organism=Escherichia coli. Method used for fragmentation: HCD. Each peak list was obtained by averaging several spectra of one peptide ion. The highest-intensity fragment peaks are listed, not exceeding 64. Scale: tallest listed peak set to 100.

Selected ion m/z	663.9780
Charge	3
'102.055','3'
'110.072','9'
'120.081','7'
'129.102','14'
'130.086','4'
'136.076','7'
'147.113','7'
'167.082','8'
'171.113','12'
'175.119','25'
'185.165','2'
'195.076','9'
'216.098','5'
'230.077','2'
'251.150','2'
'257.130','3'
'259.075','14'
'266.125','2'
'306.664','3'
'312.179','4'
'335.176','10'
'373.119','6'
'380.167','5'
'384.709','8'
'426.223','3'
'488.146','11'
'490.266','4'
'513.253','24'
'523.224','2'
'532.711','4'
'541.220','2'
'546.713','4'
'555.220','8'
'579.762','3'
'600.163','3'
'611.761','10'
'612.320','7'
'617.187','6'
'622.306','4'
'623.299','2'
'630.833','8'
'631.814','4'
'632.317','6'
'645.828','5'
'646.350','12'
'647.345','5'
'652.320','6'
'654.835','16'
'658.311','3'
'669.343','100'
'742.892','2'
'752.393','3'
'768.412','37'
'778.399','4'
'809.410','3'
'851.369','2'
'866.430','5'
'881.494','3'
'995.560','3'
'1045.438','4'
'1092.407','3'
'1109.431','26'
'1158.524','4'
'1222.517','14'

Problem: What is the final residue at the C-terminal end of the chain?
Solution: R, that is, arginine.

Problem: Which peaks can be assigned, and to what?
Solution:
ion	m/z
y1	175.12
y2	312.18
y3	426.22
y4	513.25
y4^2	257.13
y5	612.32
y5^2	306.66
y6	669.34
y6^2	335.18
y7	768.41
y7^2	384.71
y8	881.49
y11^2	630.83
y14^2	809.41
y15^2	866.43
b2	259.08
b3	373.12
b4	488.15
b5	617.19
b9	1109.43
b9^2	555.22
b10	1222.52
b10^2	611.76
y6-NH3	652.32
y13-H2O^2	742.89
b2-CH4SO	195.08
b5-NH3	600.16
b9-CH4SO	1045.44
b9-NH3	1092.41
b10-CH4SO	1158.52
int. ND	230.08
int. IH	251.15
int. HQ	266.13
int. HQN	380.17
E immonium	102.06
H immonium	110.07

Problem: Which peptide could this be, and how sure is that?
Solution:
1. Q[-17.0265]M[+15.9949]NDEIHQNLVGVSNHR (0.99)